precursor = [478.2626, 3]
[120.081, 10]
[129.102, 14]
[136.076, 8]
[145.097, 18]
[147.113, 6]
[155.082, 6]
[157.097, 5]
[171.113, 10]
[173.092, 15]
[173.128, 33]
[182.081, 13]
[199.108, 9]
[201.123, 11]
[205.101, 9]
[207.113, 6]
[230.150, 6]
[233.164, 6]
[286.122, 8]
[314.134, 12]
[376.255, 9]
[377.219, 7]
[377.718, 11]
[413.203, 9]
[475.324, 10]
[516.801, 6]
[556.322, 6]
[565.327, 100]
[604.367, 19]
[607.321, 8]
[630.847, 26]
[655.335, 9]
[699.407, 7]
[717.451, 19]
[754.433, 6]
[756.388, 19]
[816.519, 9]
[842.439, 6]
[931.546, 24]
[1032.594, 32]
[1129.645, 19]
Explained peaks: 565.327 y10^2+; 173.128 int VT-28; 1032.594 y9; 630.847 y11^2+; 931.546 y8; 717.451 y6; 604.367 y5; 1129.645 y10; 145.097 a2; 173.092 b2; 129.102 y1-18; 314.134 int PTD; 201.123 int VT; 475.324 y4; 171.113 int PT-28; 376.255 y3; 816.519 y7; 199.108 int PT; 655.335 int PTDVLE; 413.203 int PTDV; 286.122 b3-18; 377.219 y10^3+; 147.113 y1; 556.322 y10-18^2+; 155.082 b2-18; 230.150 int TK; 516.801 y9^2+
Leading candidate: ATMPTDVLEVTKK (high)
Modified residues: none; Molecular formula: C62H109N15O21S; Theoretical neutral mass: 1431.7643 Da; Bonds covered: 10 of 12; From protein: Eukaryotic initiation factor 4A-II (EIF4A2, Q14240); Taxon: Homo sapiens; Observed mass: 1431.766 Da

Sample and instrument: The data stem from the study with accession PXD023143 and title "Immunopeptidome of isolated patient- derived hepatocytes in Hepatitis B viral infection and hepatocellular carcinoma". Biological source: Homo sapiens. Sample conditions: extract: HLA-I bound peptides (immunoprecipitation). Prep note: protease digestion skipped. Data were collected with HCD fragmentation on Orbitrap Fusion Lumos.